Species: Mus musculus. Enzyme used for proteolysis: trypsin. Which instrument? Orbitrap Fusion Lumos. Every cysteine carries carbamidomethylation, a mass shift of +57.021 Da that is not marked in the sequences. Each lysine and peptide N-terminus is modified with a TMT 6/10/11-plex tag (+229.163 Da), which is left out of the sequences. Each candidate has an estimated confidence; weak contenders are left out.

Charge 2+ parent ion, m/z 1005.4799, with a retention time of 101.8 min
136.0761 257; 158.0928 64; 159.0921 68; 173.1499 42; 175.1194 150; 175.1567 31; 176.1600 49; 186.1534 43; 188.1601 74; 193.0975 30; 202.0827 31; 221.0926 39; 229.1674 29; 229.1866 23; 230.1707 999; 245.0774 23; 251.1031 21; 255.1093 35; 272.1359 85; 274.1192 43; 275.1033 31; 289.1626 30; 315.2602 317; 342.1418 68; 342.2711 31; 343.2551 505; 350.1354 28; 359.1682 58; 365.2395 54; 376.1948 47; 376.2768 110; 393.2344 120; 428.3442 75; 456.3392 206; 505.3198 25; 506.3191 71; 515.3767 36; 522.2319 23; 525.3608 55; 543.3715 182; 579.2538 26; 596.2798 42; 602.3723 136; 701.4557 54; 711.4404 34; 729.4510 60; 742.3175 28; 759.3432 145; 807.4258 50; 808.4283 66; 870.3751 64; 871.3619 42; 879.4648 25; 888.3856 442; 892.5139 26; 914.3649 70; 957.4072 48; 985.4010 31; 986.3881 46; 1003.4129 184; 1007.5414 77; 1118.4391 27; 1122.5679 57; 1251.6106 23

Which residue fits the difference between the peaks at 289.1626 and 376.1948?
The spacing comes out at 87.0322. That corresponds to serine (S), residue mass 87.0320.

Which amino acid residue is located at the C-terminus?
Arginine (R).

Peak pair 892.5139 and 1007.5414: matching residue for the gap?
The difference is 115.0275, which corresponds to aspartate (D), residue mass 115.0269.

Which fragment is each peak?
[(175.1194, "y(1)"), (289.1626, "y(2)"), (376.1948, "y(3)"), (596.2798, "y(5)"), (759.3432, "y(6)"), (888.3856, "y(7)"), (1003.4129, "y(8)"), (1118.4391, "y(9)"), (343.2551, "b(1)"), (456.3392, "b(2)"), (543.3715, "b(3)"), (729.4510, "b(4)"), (892.5139, "b(5)"), (1007.5414, "b(6)"), (1122.5679, "b(7)"), (1251.6106, "b(8)"), (158.0928, "y(1)-NH3"), (272.1359, "y(2)-NH3"), (359.1682, "y(3)-NH3"), (522.2319, "y(4)-NH3"), (579.2538, "y(5)-NH3"), (742.3175, "y(6)-NH3"), (870.3751, "y(7)-H2O"), (871.3619, "y(7)-NH3"), (985.4010, "y(8)-H2O"), (986.3881, "y(8)-NH3"), (525.3608, "b(3)-H2O"), (711.4404, "b(4)-H2O"), (315.2602, "a(1)"), (428.3442, "a(2)"), (515.3767, "a(3)"), (701.4557, "a(4)"), (193.0975, "int. YG-CO"), (202.0827, "int. SN"), (221.0926, "int. YG"), (245.0774, "int. N(deam)E"), (251.1031, "int. YS"), (274.1192, "int. SW"), (350.1354, "int. EYG"), (136.0761, "imm. Y"), (159.0921, "imm. W"), (230.1707, "whole tag")]

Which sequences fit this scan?
  LISWYDN(deam)EYGYSNR, 99%